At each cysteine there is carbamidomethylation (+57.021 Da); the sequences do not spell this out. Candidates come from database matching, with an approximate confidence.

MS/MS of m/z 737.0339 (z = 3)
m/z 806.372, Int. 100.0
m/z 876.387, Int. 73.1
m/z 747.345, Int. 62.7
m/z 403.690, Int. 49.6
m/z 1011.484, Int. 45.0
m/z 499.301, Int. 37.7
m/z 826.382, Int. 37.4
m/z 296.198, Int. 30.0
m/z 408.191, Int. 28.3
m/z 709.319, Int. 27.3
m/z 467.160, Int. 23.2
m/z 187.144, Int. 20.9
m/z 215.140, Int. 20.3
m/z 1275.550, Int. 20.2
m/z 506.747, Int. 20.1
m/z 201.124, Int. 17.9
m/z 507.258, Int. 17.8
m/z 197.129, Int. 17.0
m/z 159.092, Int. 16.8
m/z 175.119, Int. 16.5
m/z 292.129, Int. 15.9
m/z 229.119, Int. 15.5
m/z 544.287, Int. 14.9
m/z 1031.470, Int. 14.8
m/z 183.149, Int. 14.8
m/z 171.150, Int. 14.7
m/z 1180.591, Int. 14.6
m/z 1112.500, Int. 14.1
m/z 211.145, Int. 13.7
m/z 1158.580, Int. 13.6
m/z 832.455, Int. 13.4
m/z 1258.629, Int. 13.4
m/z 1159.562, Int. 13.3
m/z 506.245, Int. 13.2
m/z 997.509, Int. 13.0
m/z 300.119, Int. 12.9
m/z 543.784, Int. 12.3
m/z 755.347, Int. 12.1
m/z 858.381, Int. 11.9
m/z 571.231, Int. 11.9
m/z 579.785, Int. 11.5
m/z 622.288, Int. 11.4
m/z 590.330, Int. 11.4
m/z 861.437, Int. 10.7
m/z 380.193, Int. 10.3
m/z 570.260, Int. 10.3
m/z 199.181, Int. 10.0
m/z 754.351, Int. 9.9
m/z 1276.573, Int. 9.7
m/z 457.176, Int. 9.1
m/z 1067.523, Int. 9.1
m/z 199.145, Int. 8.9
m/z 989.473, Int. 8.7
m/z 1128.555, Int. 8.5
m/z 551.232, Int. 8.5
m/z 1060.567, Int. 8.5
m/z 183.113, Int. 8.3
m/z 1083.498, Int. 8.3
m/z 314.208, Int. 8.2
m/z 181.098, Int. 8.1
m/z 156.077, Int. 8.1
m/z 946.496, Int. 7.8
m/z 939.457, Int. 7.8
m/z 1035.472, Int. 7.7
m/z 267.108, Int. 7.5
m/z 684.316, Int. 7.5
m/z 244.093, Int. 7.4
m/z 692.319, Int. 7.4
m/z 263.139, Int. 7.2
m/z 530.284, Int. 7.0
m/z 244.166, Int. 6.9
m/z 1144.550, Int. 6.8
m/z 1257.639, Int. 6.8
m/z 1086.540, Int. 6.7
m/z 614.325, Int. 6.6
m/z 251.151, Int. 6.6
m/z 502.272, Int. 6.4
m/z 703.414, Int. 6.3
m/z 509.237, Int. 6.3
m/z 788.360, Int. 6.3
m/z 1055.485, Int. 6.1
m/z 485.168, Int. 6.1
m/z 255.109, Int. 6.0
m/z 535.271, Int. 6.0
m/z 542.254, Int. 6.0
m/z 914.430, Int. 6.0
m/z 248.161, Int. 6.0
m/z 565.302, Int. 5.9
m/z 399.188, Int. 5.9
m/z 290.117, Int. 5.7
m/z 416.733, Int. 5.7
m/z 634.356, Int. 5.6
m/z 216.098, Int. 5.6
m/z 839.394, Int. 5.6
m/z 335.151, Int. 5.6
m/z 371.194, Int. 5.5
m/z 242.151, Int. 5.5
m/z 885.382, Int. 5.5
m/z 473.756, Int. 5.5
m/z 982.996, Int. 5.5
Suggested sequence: LDPIIHELENGTAPSDVCTK
Reliability: fairly high, 90%
Alternatives: none in contention
PTMs: only the fixed ones | Precursor error: +3.0 ppm | Explained intensity: 25% | Cleavages seen: 9 of 19 | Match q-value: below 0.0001
Marked peaks: 201.124 a2; 229.119 b2; 248.161 y2; 300.119 int. PSD; 380.193 int. IHE; 399.188 int. PSDV; 403.690 y7²⁺; 408.191 y3; 507.258 y4; 509.237 y10-H2O²⁺; 590.330 int. PIIHE; 622.288 y5; 703.414 int. PIIHEL; 709.319 y6; 788.360 y7-H2O; 806.372 y7; 1035.472 y10; 1060.567 b9
Further peaks fit a co-eluting peptide: ITVFPANDDPLNR/2 at m/z 736.38, with 175.119 y1; 215.140 b2; 314.208 b3; 499.301 y4; 614.325 y5; 914.430 y8; 1011.484 y9

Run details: The digestion used trypsin. Frag. method: HCD.